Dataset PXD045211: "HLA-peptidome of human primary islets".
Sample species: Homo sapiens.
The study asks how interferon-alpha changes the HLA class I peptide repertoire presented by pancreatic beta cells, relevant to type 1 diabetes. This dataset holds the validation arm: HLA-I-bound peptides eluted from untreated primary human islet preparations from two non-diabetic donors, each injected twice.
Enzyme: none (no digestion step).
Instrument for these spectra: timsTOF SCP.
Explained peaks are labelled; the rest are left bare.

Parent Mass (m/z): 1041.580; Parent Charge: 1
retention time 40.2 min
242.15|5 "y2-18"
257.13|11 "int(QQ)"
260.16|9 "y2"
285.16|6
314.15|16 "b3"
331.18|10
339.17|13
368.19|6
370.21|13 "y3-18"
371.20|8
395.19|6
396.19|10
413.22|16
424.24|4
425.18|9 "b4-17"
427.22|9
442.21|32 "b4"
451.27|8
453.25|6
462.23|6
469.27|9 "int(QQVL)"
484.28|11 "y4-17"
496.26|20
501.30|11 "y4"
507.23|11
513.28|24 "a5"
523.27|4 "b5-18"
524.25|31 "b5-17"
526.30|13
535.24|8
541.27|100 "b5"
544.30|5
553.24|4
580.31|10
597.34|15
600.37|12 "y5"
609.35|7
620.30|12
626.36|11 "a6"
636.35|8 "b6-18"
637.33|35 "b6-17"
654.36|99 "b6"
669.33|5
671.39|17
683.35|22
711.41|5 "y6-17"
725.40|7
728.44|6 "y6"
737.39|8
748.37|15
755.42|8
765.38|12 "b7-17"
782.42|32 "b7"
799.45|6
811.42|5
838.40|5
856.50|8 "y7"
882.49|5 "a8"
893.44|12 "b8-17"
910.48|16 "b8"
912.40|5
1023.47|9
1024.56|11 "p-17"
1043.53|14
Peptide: GQQQVLQQL
Confidence in the match: very strong, 99%
Modifications: none
Elemental formula: C44H76N14O15
Calculated monoisotopic mass: 1040.5615 Da
Backbone bonds with an ion: 7 of 8
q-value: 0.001
Source protein: 1-phosphatidylinositol 4,5-bisphosphate phosphodiesterase beta-3 (PLCB3, Q01970)
Protein's organism: Homo sapiens
Order not fixed by the main ion series: G1-Q2